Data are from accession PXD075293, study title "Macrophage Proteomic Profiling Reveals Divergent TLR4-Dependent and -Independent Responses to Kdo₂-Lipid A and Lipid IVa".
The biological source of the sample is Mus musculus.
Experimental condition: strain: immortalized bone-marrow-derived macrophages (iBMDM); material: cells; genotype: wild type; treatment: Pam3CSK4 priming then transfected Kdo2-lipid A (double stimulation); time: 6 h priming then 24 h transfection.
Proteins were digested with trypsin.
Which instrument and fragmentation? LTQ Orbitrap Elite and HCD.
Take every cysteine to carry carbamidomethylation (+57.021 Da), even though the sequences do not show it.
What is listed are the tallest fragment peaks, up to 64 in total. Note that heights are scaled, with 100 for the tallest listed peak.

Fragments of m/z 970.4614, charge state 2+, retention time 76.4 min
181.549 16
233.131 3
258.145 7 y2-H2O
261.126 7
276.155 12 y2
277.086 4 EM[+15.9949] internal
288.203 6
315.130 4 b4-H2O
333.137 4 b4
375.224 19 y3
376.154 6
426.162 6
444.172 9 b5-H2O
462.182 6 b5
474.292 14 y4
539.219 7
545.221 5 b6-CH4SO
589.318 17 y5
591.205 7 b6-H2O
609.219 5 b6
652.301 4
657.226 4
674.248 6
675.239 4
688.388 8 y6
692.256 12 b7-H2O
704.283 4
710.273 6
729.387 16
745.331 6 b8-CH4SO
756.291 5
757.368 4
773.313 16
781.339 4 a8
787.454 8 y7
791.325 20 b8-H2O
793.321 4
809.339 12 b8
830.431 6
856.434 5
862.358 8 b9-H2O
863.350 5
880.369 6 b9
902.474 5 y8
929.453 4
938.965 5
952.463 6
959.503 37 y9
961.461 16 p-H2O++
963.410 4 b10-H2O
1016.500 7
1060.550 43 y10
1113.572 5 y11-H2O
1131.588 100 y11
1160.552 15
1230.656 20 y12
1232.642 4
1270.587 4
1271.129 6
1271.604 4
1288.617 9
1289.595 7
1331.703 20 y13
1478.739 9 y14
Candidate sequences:
  SSGTEM[+15.9949]TVATGDVVDVVEK: high, 99%
Formula: C79H134N20O34S
Calculated mass: 1938.9092 Da
Mass error: -0.5 ppm
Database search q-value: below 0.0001
Protein's organism: Mus musculus
Residues the ladder does not order: S1-T4, E18-K19